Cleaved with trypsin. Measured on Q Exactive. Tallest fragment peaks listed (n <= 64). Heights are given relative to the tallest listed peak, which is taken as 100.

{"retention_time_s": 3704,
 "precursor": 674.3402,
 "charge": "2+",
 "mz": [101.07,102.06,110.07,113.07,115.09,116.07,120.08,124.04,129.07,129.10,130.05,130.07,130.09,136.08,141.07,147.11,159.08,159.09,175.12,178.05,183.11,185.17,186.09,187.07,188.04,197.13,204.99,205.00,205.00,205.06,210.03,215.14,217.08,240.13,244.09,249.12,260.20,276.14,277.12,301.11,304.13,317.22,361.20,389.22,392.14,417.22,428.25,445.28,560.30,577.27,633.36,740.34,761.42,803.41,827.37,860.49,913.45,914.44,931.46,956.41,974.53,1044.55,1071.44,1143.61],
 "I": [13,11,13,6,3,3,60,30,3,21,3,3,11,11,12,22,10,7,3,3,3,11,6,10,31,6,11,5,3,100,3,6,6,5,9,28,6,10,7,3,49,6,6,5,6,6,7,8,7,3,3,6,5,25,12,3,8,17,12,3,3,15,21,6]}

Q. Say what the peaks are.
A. y1 +K = 147.11, y2 +L = 260.20, y3 +G = 317.22, y4 +Q = 445.28, y5 +D = 560.30, y7 +GW = 803.41, y8 +Q = 931.46, y9 +I = 1044.55, y10 +V = 1143.61, b2 +GM(ox) = 205.06, b3 +V = 304.13, b4 +I = 417.22, y1-H2O = 129.10, y1-NH3 = 130.09, y4-NH3 = 428.25, y8-H2O = 913.45, y8-NH3 = 914.44, b2-CH4SO = 141.07, b3-CH4SO = 240.13, a3 = 276.14, a4 = 389.22, int. DQ = 244.09, int. DQG = 301.11, imm(Q) = 101.07, imm(W) = 159.09

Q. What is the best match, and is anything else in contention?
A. GM(ox)VIQGWDQGLK
Estimated confidence: 0.99

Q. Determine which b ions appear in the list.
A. b2, b3 and b4.

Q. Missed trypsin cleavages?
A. No missed sites.

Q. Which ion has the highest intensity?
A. The ion observed at m/z 205.06 is b2. It represents the first 2 residues (GM), charge 1+.